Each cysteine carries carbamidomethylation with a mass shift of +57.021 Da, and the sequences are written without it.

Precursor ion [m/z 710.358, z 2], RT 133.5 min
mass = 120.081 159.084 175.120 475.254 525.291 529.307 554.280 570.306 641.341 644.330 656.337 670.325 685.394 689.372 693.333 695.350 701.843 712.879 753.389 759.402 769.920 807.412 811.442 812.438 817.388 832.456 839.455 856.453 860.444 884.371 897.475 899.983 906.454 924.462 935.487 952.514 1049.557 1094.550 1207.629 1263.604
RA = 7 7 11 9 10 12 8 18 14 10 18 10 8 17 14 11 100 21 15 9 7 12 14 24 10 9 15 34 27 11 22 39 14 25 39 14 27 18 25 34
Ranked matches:
#1 RGELFFSSFSSR (highly likely)
Matched intensity: 28% | Bonds covered: 5 of 11 | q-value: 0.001 | From protein: Putative transmembrane protein (BN1205_054570, V4ZBY1) | Position in protein: 3203-3214 | Organism: Toxoplasma gondii
What each peak is:
ion	m/z
immonium F	120.081
y1	175.120
y6	670.325
parent-NH3++	701.843
y7	817.388
b8-H2O	906.454
b8	924.462
y11	1263.604

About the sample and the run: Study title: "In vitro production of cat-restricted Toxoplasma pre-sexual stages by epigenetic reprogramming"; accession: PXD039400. Organisms in this study: Homo sapiens and Toxoplasma gondii RH. Sample conditions: strain: RH AP2XII-1 mAID / AP2XI-2 mAID; material: infected human foreskin fibroblast cells; genotype: AP2XII-1 and AP2XI-2 conditional double knockdown (auxin-inducible degron); treatment: indole-3-acetic acid (AP2 depletion); time: 48 h; medium: DMEM with 10% fetal bovine serum. Digestion of the proteins employed trypsin. Which instrument? Q Exactive HF.